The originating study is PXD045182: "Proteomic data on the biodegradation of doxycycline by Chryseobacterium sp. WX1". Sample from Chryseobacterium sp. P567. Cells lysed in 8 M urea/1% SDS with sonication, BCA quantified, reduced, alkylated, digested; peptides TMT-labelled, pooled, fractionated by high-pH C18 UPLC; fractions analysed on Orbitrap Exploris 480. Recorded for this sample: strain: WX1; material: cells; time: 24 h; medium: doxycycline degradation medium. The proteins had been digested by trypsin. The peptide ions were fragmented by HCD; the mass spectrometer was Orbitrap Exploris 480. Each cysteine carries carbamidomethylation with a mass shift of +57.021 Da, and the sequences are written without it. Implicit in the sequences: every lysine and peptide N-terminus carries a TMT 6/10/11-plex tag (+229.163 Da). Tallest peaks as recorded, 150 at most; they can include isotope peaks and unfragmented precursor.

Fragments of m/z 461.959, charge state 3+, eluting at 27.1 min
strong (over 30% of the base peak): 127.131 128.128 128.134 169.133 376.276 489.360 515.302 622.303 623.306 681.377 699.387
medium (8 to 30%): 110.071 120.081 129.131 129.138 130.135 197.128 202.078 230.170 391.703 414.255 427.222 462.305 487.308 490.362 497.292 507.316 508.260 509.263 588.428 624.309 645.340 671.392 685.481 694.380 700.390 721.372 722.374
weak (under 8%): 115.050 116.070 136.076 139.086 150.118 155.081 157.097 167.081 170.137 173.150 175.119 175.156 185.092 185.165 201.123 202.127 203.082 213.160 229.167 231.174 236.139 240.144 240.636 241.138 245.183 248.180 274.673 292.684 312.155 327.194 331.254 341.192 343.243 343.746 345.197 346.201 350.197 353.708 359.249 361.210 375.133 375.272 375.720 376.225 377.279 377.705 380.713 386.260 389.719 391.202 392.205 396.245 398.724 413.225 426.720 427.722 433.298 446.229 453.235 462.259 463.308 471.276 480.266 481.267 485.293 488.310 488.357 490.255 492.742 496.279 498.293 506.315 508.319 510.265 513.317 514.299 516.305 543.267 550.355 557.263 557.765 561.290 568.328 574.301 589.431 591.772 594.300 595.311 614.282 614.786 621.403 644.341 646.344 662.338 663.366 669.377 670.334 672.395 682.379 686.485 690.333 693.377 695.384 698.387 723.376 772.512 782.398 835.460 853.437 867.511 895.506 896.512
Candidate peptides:
- PSTPSPVLK (0.99)
Molecular formula: C58[13C]8H112N12[15N]2O17
Theoretical neutral mass: 1382.8539 Da
Backbone bonds with an ion: 7 of 8
Precursor neutral mass: 1382.855 Da
Order taken from the database: P1-S2
Interpreted peaks: 127.131 -> reporter; 128.128 -> reporter; 128.134 -> reporter; 129.131 -> reporter; 129.138 -> reporter; 130.135 -> reporter; 157.097 -> internal-PS-28; 167.081 -> internal-PS-18; 169.133 -> internal-PV-28; 170.137 -> internal-PV-28 iso1; 185.092 -> internal-PS; 185.165 -> internal-VL-28; 197.128 -> internal-PV; 213.160 -> internal-VL; 230.170 -> whole tag; 231.174 -> whole tag iso1; 245.183 -> y2^2+; 343.243 -> y4^2+; 343.746 -> y4^2+ iso1; 359.249 -> y1-17; 376.276 -> y1; 377.279 -> y1 iso1; 386.260 -> a2; 396.245 -> b2-18; 414.255 -> b2; 487.308 -> a3; 488.310 -> a3 iso1; 489.360 -> y2; 490.362 -> y2 iso1; 497.292 -> b3-18; 498.293 -> b3-18 iso1; 515.302 -> b3; 516.305 -> b3 iso1; 588.428 -> y3; 589.431 -> y3 iso1; 671.392 -> a5; 672.395 -> a5 iso1; 681.377 -> b5-18; 682.379 -> b5-18 iso1; 685.481 -> y4; 686.485 -> y4 iso1; 699.387 -> b5; 700.390 -> b5 iso1; 772.512 -> y5; 867.511 -> a7; 895.506 -> b7; 896.512 -> b7 iso1